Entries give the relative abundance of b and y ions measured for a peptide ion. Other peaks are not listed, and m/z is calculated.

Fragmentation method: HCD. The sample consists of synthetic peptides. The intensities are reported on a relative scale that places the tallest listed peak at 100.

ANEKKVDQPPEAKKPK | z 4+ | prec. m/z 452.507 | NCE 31
147.113, 8% "y1"
186.087, 5% "b2"
244.166, 32% "y2"
250.681, 4% "y4++"
286.200, 60% "y5++"
315.130, 3% "b3"
335.698, 7% "b6++"
372.261, 19% "y3"
393.211, 19% "b7++"
399.248, 15% "y7++"
443.225, 12% "b4"
447.774, 100% "y8++"
455.601, 1% "y12+++"
457.241, 20% "b8++"
500.355, 11% "y4"
505.767, 12% "b9++"
511.803, 4% "y9++"
521.954, 3% "b14+++"
554.305, 19% "b15+++"
569.317, 13% "y10++"
571.320, 9% "b5"
571.393, 13% "y5"
670.388, 3% "b6"
682.898, 3% "y12++"
700.435, 8% "y6"
718.381, 1% "b13++"
797.488, 16% "y7"
894.541, 8% "y8"
913.474, 3% "b8"

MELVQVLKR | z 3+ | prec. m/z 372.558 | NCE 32
175.119, 52% "y1"
208.653, 3% "y3++"
258.187, 2% "y4++"
261.090, 18% "b2"
303.214, 24% "y2"
322.216, 11% "y5++"
371.750, 19% "y6++"
374.174, 7% "b3"
416.298, 48% "y3"
428.292, 6% "y7++"
473.243, 2% "b4"
492.814, 2% "y8++"
515.366, 65% "y4"
643.425, 100% "y5"
742.493, 41% "y6"
855.577, 2% "y7"

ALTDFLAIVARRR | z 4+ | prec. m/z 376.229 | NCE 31
175.119, 39% "y1"
185.128, 20% "b2"
257.508, 2% "y6+++"
286.176, 2% "b3"
329.217, 16% "y5++"
331.220, 2% "y2"
385.759, 28% "y6++"
401.203, 2% "b4"
421.278, 100% "y7++"
477.820, 67% "y8++"
548.271, 3% "b5"
551.354, 84% "y9++"
586.345, 2% "b11++"
608.867, 54% "y10++"
659.391, 13% "y11++"
664.396, 9% "b12++"

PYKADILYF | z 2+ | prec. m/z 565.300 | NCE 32
166.086, 77% "y1"
261.123, 12% "b2"
329.150, 93% "y2"
344.687, 15% "b6++"
389.218, 15% "b3"
401.229, 10% "b7++"
460.255, 12% "b4"
482.761, 4% "b8++"
575.282, 27% "b5"
670.345, 7% "y5"
688.366, 59% "b6"
801.451, 100% "b7"
964.514, 16% "b8"
1032.540, 8% "y8"

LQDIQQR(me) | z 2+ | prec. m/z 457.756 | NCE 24
189.135, 3% "y1"
242.150, 38% "b2"
317.193, 7% "y2"
357.177, 14% "b3"
401.214, 15% "y6++"
445.252, 18% "y3"
470.261, 2% "b4"
558.336, 13% "y4"
673.363, 100% "y5"
801.421, 7% "y6"

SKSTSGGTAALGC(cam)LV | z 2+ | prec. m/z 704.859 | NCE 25
118.086, 7% "y1"
216.134, 19% "b2"
231.170, 100% "y2"
391.201, 21% "y3"
404.214, 14% "b4"
448.222, 22% "y4"
481.251, 13% "b11++"
491.246, 10% "b5"
509.762, 6% "b12++"
548.267, 5% "b6"
561.307, 37% "y5"
589.777, 67% "b13++"
605.289, 12% "b7"
646.319, 63% "b14++"
703.381, 7% "y7"
706.337, 18% "b8"
777.374, 24% "b9"
848.411, 62% "b10"
918.471, 7% "y10"
961.495, 85% "b11"
1005.503, 7% "y11"
1018.516, 35% "b12"
1178.547, 97% "b13"
1193.583, 6% "y13"
1291.631, 10% "b14"

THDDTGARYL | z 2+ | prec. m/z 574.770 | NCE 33
239.114, 60% "b2"
295.165, 2% "y2"
354.141, 10% "b3"
427.691, 4% "b8++"
451.266, 2% "y3"
469.168, 5% "b4"
509.223, 3% "b9++"
522.303, 2% "y4"
524.246, 60% "y9++"
570.215, 1% "b5"
579.325, 10% "y5"
680.373, 37% "y6"
795.400, 32% "y7"
910.427, 100% "y8"

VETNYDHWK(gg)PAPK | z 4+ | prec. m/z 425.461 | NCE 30
147.113, 21% "y1"
206.631, 8% "y4++"
229.118, 32% "b2"
244.166, 100% "y2"
315.203, 13% "y3"
330.166, 3% "b3"
412.255, 59% "y4"
444.209, 1% "b4"
489.269, 14% "y7++"
546.783, 13% "y8++"
628.315, 25% "y9++"
654.393, 8% "y5"
685.336, 15% "y10++"
735.860, 3% "y11++"
840.473, 8% "y6"
977.532, 2% "y7"

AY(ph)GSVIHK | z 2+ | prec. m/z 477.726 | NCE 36
147.113, 50% "y1"
284.172, 100% "y2"
315.074, 53% "b2"
372.096, 20% "b3"
397.256, 25% "y3"
442.207, 10% "y7++"
459.128, 21% "b4"
496.324, 9% "y4"
558.196, 12% "b5"
583.356, 8% "y5"
640.378, 68% "y6"
808.339, 2% "b7"
883.407, 25% "y7"

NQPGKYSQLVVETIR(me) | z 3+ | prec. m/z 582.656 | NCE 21
243.109, 25% "b2"
316.192, 2% "y5++"
365.727, 2% "y6++"
403.266, 2% "y3"
422.269, 1% "y7++"
452.220, 2% "b8++"
508.762, 10% "b9++"
532.309, 8% "y4"
558.296, 8% "b10++"
607.830, 2% "b11++"
631.377, 18% "y5"
675.393, 5% "y11++"
703.904, 2% "y12++"
730.446, 8% "y6"
752.430, 100% "y13++"
843.530, 2% "y7"
903.432, 1% "b8"
1016.516, 2% "b9"